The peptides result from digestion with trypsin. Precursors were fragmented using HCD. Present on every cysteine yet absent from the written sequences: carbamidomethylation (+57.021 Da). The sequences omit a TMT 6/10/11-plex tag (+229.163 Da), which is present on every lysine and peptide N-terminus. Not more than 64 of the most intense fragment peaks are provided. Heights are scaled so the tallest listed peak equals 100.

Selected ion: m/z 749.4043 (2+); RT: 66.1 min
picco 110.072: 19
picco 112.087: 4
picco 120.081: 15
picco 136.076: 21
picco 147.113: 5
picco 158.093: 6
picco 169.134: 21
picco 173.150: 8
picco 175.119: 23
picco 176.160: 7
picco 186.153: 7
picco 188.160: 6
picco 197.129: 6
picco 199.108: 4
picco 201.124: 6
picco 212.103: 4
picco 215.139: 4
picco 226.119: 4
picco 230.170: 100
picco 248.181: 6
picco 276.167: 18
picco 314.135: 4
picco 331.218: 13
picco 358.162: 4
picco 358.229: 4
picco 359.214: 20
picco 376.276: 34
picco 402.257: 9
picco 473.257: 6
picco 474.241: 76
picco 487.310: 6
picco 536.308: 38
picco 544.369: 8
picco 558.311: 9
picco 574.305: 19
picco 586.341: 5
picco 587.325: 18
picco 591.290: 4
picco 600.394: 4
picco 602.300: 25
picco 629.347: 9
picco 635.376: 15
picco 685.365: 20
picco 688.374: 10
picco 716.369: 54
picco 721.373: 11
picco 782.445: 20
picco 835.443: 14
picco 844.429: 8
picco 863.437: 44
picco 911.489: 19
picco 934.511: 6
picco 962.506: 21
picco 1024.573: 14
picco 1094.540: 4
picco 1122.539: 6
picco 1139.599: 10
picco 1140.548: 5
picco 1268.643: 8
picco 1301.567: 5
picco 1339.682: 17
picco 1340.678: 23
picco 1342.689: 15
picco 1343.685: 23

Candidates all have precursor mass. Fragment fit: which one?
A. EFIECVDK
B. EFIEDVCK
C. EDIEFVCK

Answer: C

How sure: 0.99
Marked peaks: y1 at 376.276 | y2 at 536.308 | y3 at 635.376 | y4 at 782.445 | y5 at 911.489 | y6 at 1024.573 | y7 at 1139.599 | b1 at 359.214 | b2 at 474.241 | b3 at 587.325 | b4 at 716.369 | b5 at 863.437 | b6 at 962.506 | b7 at 1122.539 | a1 at 331.218 | a4 at 688.374 | a5 at 835.443 | a6 at 934.511 | a7 at 1094.540 | internal DIE at 358.162 | imm F at 120.081 | intact tag at 230.170